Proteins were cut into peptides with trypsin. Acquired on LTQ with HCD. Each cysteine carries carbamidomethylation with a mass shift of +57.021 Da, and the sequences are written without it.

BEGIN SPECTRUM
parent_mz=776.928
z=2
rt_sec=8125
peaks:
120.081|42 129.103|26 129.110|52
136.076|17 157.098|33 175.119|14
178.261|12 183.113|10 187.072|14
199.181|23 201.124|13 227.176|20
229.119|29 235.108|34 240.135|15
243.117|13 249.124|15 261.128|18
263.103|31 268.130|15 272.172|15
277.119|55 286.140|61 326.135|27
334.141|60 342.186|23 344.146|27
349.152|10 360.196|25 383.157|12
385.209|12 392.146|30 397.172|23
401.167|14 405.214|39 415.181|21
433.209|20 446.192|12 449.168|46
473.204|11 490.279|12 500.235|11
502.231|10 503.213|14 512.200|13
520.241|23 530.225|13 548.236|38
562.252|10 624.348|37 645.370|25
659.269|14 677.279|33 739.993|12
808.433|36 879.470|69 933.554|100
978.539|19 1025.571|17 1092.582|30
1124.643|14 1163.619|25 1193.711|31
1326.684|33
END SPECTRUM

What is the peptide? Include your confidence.
IIYANVAYGALTGAR
Match confidence: 99%
Next best: nothing close

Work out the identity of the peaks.
y1	175.119
y7	645.370
y8	808.433
y9	879.470
y10	978.539
y11	1092.582
y12	1163.619
y13	1326.684
b2	227.176
a2	199.181
Imm-Y	136.076

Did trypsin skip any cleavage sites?
No.

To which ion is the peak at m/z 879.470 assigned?
What appears at m/z 879.470 is y9, namely the last 9 residues (AYGALTGAR), charge 1+.

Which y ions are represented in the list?
y1, y7, y8, y9, y10, y11, y12 and y13.

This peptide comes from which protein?
histidine kinase (RHE_CH02326, Q2K7T0), residues 108 to 122.